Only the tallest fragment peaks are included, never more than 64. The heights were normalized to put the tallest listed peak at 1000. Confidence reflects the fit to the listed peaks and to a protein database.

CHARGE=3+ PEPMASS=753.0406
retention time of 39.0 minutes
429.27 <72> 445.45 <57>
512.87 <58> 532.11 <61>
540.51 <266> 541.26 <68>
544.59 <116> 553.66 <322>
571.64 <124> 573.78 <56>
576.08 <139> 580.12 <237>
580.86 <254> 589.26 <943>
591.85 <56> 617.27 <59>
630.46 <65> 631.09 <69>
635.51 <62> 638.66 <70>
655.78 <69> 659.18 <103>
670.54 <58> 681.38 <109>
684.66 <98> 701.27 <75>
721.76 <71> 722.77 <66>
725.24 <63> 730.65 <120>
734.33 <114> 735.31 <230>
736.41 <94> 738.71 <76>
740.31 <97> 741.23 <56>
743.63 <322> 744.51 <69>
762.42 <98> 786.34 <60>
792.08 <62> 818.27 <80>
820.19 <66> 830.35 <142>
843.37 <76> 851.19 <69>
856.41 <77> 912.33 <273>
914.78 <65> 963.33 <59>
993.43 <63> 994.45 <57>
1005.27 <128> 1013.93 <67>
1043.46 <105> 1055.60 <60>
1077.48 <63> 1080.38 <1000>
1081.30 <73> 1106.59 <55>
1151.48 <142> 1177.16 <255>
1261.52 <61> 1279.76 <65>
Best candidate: ANSGHPGLPM[Oxidation]GAAPMAYALWTK - very likely, 90%
Molecular formula: C101H153N27O28S2 | Precursor error: +8.0 ppm | Explained intensity: 43% | Cleavages seen: 6 of 21 | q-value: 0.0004
Assigned peaks: 1080.38 (y9); 589.26 (b13^2); 553.66 (b12^2); 912.33 (b19^2); 580.12 (b13-18^2); 1151.48 (y10); 1005.27 (b20^2); 544.59 (b12-18^2); 734.33 (b8); 762.42 (y14^2); 738.71 (b16^2); 1081.30 (y9 isotope); 1106.59 (b12)

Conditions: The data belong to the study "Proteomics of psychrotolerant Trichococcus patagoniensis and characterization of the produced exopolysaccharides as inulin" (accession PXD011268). Sample origin: Trichococcus patagoniensis. The sample: strain: DSM 18806T; material: cells; treatment: growth at 0 °C; extract: French press lysate, in-gel tryptic digest; fraction: gel slice b. For digestion, trypsin was used. The instrument was LTQ Orbitrap, and the fragmentation method was CID. Expect fragment mass errors of up to 0.5 m/z.